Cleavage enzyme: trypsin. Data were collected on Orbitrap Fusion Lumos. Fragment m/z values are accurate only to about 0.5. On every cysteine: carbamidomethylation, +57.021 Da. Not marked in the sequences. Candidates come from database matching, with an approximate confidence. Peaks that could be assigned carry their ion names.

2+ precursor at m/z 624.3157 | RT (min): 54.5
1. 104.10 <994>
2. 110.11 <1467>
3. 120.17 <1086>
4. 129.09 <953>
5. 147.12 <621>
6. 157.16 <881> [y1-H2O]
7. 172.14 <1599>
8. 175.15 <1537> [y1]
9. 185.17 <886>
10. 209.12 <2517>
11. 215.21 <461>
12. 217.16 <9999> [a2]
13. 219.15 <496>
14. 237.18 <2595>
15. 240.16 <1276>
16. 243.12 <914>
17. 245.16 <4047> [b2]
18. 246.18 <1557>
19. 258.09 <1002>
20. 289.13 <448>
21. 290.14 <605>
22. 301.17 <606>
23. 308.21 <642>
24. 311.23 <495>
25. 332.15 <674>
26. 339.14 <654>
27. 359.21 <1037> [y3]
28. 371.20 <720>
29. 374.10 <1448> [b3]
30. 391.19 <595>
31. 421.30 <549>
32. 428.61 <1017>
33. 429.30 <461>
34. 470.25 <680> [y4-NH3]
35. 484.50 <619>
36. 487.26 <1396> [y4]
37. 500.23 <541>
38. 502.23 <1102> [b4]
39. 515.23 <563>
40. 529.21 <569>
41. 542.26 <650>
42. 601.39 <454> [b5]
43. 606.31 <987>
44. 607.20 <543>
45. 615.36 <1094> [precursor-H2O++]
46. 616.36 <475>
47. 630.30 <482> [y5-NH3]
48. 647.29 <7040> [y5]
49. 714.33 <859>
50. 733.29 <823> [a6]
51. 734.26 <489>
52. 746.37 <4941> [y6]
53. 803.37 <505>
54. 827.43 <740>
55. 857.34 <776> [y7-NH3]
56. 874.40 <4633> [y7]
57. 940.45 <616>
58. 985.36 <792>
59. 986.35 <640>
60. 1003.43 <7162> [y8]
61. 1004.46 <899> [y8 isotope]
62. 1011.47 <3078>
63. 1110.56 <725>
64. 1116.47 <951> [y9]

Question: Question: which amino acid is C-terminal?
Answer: Arginine [R].

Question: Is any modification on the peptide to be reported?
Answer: Negative.

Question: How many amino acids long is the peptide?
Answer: 10 residues.

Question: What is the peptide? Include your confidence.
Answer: MLEQVCQLAR [confident, 99%]

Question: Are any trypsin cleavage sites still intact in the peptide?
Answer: None were missed.

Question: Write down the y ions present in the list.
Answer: y1, y3, y4, y5, y6, y7, y8 and y9.

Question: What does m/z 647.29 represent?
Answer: Ion y5 is the peak at m/z 647.29: the last 5 residues (CQLAR), charge 1+.

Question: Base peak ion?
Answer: For m/z 217.16, the assignment is a2: the first 2 residues (ML), charge 1+, minus CO.